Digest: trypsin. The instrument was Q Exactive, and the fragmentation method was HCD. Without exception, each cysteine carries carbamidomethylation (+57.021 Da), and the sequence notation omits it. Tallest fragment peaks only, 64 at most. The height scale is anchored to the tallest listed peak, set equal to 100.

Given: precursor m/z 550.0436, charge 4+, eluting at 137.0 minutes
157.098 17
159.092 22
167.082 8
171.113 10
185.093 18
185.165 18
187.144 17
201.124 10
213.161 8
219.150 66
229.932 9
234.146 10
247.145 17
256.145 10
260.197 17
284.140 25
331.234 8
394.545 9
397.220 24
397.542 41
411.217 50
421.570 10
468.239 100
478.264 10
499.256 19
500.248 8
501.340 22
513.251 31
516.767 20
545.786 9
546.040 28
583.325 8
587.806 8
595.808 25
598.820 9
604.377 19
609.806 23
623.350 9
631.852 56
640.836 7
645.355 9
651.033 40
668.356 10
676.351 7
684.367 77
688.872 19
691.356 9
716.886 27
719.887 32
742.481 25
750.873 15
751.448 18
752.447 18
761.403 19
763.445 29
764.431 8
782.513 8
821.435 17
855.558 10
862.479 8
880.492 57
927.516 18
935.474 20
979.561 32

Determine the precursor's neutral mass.
2196.145 Da, obtained as 4 × (m/z − 1.00728).

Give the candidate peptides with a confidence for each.
RLEGIDHNPWVEFTRLSK (0.99)

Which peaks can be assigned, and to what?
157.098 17 unknown
159.092 22 imm. W
167.082 8 unknown
171.113 10 internal-GI
185.093 18 unknown
185.165 18 unknown
187.144 17 unknown
201.124 10 internal-LS
213.161 8 unknown
219.150 66 unknown
229.932 9 unknown
234.146 10 y(2)
247.145 17 unknown
256.145 10 internal-PW-CO
260.197 17 unknown
284.140 25 internal-PW
331.234 8 unknown
394.545 9 unknown
397.220 24 unknown
397.542 41 unknown
411.217 50 b(7)++
421.570 10 y(10)+++
468.239 100 b(8)++
478.264 10 unknown
499.256 19 unknown
500.248 8 unknown
501.340 22 unknown
513.251 31 unknown
516.767 20 b(9)++
545.786 9 precursor-NH3++++
546.040 28 unknown
583.325 8 y(9)++
587.806 8 unknown
595.808 25 unknown
598.820 9 unknown
604.377 19 y(5)
609.806 23 b(10)++
623.350 9 unknown
631.852 56 y(10)++
640.836 7 unknown
645.355 9 unknown
651.033 40 unknown
668.356 10 unknown
676.351 7 unknown
684.367 77 b(6)
688.872 19 y(11)++
691.356 9 unknown
716.886 27 unknown
719.887 32 unknown
742.481 25 unknown
750.873 15 unknown
751.448 18 y(6)
752.447 18 unknown
761.403 19 unknown
763.445 29 unknown
764.431 8 unknown
782.513 8 unknown
821.435 17 b(7)
855.558 10 unknown
862.479 8 y(7)-H2O
880.492 57 y(7)
927.516 18 unknown
935.474 20 b(8)
979.561 32 y(8)

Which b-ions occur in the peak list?
b6, b7, b8, b9 and b10.

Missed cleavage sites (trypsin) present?
Yes, 2; the enzyme did not cut after R1 and R15.